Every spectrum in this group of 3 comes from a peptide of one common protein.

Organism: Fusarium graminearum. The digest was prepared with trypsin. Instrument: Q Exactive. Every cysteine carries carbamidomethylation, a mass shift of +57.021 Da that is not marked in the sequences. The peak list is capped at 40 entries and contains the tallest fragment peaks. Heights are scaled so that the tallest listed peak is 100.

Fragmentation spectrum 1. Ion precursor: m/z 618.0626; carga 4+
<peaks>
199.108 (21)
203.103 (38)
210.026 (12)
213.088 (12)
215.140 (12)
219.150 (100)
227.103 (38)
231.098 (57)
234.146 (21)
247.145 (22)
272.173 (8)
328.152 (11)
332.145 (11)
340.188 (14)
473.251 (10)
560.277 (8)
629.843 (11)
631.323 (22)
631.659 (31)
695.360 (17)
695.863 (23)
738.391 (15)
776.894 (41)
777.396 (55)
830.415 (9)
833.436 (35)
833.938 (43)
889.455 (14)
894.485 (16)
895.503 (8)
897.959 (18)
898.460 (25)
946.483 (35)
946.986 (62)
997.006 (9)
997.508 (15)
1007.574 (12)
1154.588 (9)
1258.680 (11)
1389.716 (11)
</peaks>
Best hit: FVTETPEIYMNHIRPYMLSK (very high, 99%)
What each peak is:
m/z 234.146: y2+
m/z 738.391: y6+
m/z 894.485: y7+
m/z 1007.574: y8+
m/z 1258.680: y10+
m/z 629.843: y10++
m/z 1389.716: y11+
m/z 695.360: y11++
m/z 776.894: y12++
m/z 833.436: y13++
m/z 897.959: y14++
m/z 946.483: y15++
m/z 631.323: y15+++
m/z 997.006: y16++
m/z 247.145: b2+
m/z 560.277: b5-H2O+
m/z 219.150: a2+
m/z 199.108: int. TP
m/z 203.103: int. TE-CO
m/z 213.088: int. TE-H2O
m/z 227.103: int. PE
m/z 231.098: int. TE
m/z 328.152: int. ETP
m/z 332.145: int. TET
m/z 340.188: int. PEI
m/z 631.659: y15+++ iso1
m/z 695.863: y11++ iso1
m/z 777.396: y12++ iso1
m/z 833.938: y13++ iso1
m/z 898.460: y14++ iso1
m/z 946.986: y15++ iso1
m/z 997.508: y16++ iso1

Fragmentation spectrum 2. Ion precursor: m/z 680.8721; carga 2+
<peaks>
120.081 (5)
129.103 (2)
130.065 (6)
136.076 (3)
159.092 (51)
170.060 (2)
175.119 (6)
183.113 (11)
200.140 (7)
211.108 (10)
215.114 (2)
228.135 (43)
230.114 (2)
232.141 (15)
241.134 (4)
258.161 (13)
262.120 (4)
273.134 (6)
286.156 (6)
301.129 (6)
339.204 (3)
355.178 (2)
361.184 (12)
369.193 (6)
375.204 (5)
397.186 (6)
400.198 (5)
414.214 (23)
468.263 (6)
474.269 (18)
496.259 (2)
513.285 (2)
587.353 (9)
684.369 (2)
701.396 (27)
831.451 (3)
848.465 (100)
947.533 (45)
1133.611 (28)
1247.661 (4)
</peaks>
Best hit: LNWVFNIIEGR (very high, 99%)
What each peak is:
m/z 175.119: y1+
m/z 232.141: y2+
m/z 361.184: y3+
m/z 474.269: y4+
m/z 587.353: y5+
m/z 701.396: y6+
m/z 848.465: y7+
m/z 947.533: y8+
m/z 1133.611: y9+
m/z 1247.661: y10+
m/z 228.135: b2+
m/z 414.214: b3+
m/z 513.285: b4+
m/z 215.114: y2-NH3+
m/z 684.369: y6-NH3+
m/z 211.108: b2-NH3+
m/z 397.186: b3-NH3+
m/z 496.259: b4-NH3+
m/z 200.140: a2+
m/z 258.161: int. WV-CO
m/z 262.120: int. FN
m/z 273.134: int. NW-CO
m/z 286.156: int. WV
m/z 301.129: int. NW
m/z 375.204: int. FNI
m/z 400.198: int. NWV
m/z 120.081: imm. F
m/z 159.092: imm. W

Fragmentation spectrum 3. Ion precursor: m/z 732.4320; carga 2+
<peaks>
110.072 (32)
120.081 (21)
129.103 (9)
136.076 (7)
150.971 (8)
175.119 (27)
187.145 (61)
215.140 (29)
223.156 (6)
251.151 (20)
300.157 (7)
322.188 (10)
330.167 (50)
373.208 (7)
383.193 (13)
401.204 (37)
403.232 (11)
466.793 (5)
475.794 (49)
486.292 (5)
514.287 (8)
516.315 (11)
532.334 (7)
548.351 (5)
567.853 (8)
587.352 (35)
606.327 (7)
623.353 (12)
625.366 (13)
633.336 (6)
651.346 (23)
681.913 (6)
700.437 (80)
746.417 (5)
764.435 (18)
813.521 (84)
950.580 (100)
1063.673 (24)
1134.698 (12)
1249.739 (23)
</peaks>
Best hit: TLDALHLLALVER (very high, 99%)
What each peak is:
m/z 175.119: y1+
m/z 403.232: y3+
m/z 516.315: y4+
m/z 587.352: y5+
m/z 700.437: y6+
m/z 813.521: y7+
m/z 950.580: y8+
m/z 475.794: y8++
m/z 1063.673: y9+
m/z 532.334: y9++
m/z 1134.698: y10+
m/z 567.853: y10++
m/z 1249.739: y11+
m/z 625.366: y11++
m/z 681.913: y12++
m/z 215.140: b2+
m/z 330.167: b3+
m/z 401.204: b4+
m/z 514.287: b5+
m/z 651.346: b6+
m/z 764.435: b7+
m/z 466.793: y8-H2O++
m/z 383.193: b4-H2O+
m/z 633.336: b6-H2O+
m/z 746.417: b7-H2O+
m/z 187.145: a2+
m/z 373.208: a4+
m/z 486.292: a5+
m/z 623.353: a6+
m/z 223.156: int. LH-CO
m/z 251.151: int. LH
m/z 300.157: int. LDA
m/z 322.188: int. ALH
m/z 110.072: imm. H

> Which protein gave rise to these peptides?
M7GpppX diphosphatase (FUG_LOCUS350186, A0A2H3FDG9, Gibberella zeae).

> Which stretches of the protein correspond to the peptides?
FVTETPEIYMNHIRPYMLSK (122-141), LNWVFNIIEGR (147-157), TLDALHLLALVER (189-201).

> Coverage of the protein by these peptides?
Together they cover 44 out of 328 residues (13%).